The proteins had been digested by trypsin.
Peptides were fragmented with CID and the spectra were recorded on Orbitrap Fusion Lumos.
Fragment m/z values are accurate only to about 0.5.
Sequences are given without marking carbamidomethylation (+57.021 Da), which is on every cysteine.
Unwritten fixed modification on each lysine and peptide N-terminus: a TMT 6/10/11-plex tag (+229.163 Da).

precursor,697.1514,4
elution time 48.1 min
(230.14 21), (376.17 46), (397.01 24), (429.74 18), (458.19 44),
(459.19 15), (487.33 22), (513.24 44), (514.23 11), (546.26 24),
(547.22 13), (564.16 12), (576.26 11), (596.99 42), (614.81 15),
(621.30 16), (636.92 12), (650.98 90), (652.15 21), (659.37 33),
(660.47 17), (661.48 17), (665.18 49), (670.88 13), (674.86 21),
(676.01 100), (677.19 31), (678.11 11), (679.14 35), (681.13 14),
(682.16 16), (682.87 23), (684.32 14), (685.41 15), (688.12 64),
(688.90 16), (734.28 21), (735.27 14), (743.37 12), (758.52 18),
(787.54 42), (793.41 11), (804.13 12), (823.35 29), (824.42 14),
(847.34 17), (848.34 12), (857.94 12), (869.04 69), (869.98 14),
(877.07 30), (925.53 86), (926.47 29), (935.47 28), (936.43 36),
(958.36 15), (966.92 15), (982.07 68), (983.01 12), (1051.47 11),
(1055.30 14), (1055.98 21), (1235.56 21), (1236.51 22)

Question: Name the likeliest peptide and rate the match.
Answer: {"ASIKDVLDSEGYLLFYHK": 0.99}

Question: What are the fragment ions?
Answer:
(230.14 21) ?, (376.17 46) y1, (397.01 24) ?, (429.74 18) b4(2+), (458.19 44) ?,
(459.19 15) ?, (487.33 22) b5(2+), (513.24 44) y2, (514.23 11) y2 13C, (546.26 24) ?,
(547.22 13) ?, (564.16 12) ?, (576.26 11) ?, (596.99 42) ?, (614.81 15) ?,
(621.30 16) ?, (636.92 12) ?, (650.98 90) b8(2+), (652.15 21) ?, (659.37 33) ?,
(660.47 17) ?, (661.48 17) ?, (665.18 49) ?, (670.88 13) ?, (674.86 21) ?,
(676.01 100) ?, (677.19 31) ?, (678.11 11) ?, (679.14 35) ?, (681.13 14) ?,
(682.16 16) ?, (682.87 23) ?, (684.32 14) ?, (685.41 15) b9-H2O(2+), (688.12 64) ?,
(688.90 16) ?, (734.28 21) ?, (735.27 14) ?, (743.37 12) y10(2+), (758.52 18) ?,
(787.54 42) b11(2+), (793.41 11) ?, (804.13 12) ?, (823.35 29) y4, (824.42 14) y4 13C,
(847.34 17) ?, (848.34 12) ?, (857.94 12) y12(2+), (869.04 69) b12(2+), (869.98 14) ?,
(877.07 30) ?, (925.53 86) b13(2+), (926.47 29) ?, (935.47 28) ?, (936.43 36) y5,
(958.36 15) ?, (966.92 15) ?, (982.07 68) b14(2+), (983.01 12) ?, (1051.47 11) ?,
(1055.30 14) ?, (1055.98 21) b15(2+), (1235.56 21) ?, (1236.51 22) ?